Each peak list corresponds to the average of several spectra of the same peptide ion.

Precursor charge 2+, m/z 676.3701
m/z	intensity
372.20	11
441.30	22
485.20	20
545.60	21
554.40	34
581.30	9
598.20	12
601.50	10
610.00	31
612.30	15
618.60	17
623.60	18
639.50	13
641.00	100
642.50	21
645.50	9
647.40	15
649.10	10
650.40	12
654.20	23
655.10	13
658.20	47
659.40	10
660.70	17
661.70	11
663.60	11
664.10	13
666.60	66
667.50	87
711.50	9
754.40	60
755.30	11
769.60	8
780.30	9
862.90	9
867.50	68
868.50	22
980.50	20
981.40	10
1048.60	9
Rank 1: DQQLLLSIHER (secure, 99%)
Elemental formula: C58H98N18O19 | Explained intensity: 58% | Backbone bonds with an ion: 7 of 10 | From protein: Nucleoporin nup85 (nup85, Q9UUE5) | Protein positions: 651-661 | Organism: Schizosaccharomyces pombe | Order not fixed by the main ion series: D1-Q3, E10-R11
Labelled peaks:
372.20	11	b3
441.30	22	y3
485.20	20	b4
545.60	21	unknown
554.40	34	y4
581.30	9	b5-NH3
598.20	12	b5
601.50	10	unknown
610.00	31	y10-H2O^2+
612.30	15	unknown
618.60	17	unknown
623.60	18	unknown
639.50	13	unknown
641.00	100	y5
642.50	21	unknown
645.50	9	unknown
647.40	15	unknown
649.10	10	unknown
650.40	12	unknown
654.20	23	unknown
655.10	13	unknown
658.20	47	unknown
659.40	10	unknown
660.70	17	unknown
661.70	11	unknown
663.60	11	unknown
664.10	13	unknown
666.60	66	unknown
667.50	87	precursor-H2O^2+
711.50	9	b6
754.40	60	y6
755.30	11	y6 M+1
769.60	8	unknown
780.30	9	b7-H2O
862.90	9	unknown
867.50	68	y7
868.50	22	y7 M+1
980.50	20	y8
981.40	10	y8 M+1
1048.60	9	b9

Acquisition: Sample origin: Schizosaccharomyces pombe. Dissociation method: CID. Expect fragment mass errors of up to 0.5 m/z.